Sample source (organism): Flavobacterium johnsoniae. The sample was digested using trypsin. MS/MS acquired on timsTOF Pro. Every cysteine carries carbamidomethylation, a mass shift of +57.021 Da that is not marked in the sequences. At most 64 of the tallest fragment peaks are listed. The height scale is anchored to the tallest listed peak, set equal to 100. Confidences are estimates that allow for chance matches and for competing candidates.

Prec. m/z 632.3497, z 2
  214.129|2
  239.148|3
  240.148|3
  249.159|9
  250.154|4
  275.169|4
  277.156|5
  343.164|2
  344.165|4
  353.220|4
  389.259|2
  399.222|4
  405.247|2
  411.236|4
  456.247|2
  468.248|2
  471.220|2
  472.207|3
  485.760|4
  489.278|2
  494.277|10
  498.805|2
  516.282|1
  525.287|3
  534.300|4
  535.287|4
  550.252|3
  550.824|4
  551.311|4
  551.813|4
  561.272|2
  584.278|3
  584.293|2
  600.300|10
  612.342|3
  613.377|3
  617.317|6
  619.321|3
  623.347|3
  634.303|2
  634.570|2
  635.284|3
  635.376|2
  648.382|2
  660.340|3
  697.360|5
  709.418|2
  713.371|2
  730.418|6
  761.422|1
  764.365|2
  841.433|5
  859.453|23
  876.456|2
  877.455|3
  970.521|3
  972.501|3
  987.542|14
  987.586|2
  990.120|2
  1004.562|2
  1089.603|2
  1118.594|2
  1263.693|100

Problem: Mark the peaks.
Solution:
275.169,y2
617.317,y5
730.418,y6
859.453,y7
987.542,y8
494.277,y8^2
550.824,y9^2
277.156,b2
405.247,b3
534.300,b4
761.422,b6
876.456,b7
600.300,y5-NH3
713.371,y6-NH3
841.433,y7-H2O
970.521,y8-NH3
485.760,y8-NH3^2
516.282,b4-H2O
972.501,b8-NH3
249.159,a2
623.347,precursor-H2O^2
1263.693,precursor
343.164,IND internal
456.247,INDL internal
471.220,NDLQ internal
472.207,EIND internal

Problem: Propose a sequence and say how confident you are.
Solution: YLKEINDLQK (confident, 99%)

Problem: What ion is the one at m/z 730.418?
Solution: m/z 730.418 corresponds to y6, i.e. the last 6 residues (INDLQK), charge 1+.